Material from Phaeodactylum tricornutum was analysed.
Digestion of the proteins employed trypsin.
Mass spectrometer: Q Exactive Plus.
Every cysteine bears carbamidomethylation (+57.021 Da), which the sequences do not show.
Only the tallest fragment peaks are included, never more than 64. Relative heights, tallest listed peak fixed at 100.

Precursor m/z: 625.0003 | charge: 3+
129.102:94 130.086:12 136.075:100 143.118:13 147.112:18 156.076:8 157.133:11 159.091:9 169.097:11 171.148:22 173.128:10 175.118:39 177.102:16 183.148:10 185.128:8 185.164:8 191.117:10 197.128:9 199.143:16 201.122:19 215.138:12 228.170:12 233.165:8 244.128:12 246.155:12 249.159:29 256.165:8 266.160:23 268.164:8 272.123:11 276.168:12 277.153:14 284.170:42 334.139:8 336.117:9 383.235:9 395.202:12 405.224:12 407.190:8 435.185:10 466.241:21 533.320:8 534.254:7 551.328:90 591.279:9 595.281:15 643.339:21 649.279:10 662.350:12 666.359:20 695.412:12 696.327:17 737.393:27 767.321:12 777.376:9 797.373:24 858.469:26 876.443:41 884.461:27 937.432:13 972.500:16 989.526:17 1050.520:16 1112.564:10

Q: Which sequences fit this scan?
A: VKVGDYVDIFADPAVHK - 99%

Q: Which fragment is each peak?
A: 129.102 is y1-H2O, 130.086 is y1-NH3, 136.075 is imm Y, 147.112 is y1, 228.170 is b2, 266.160 is y2-H2O, 268.164 is PAV internal, 272.123 is VGD internal, 276.168 is y5(2+), 284.170 is y2, 334.139 is FAD internal, 336.117 is GDY internal, 383.235 is y3, 405.224 is PAVH internal, 435.185 is VGDY internal, 551.328 is y5, 662.350 is b6, 666.359 is y6, 737.393 is y7, 876.443 is b8, 884.461 is y8, 972.500 is b9-NH3, 989.526 is b9, 1112.564 is y10

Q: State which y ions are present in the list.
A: y1, y2, y3, y5, y6, y7, y8 and y10.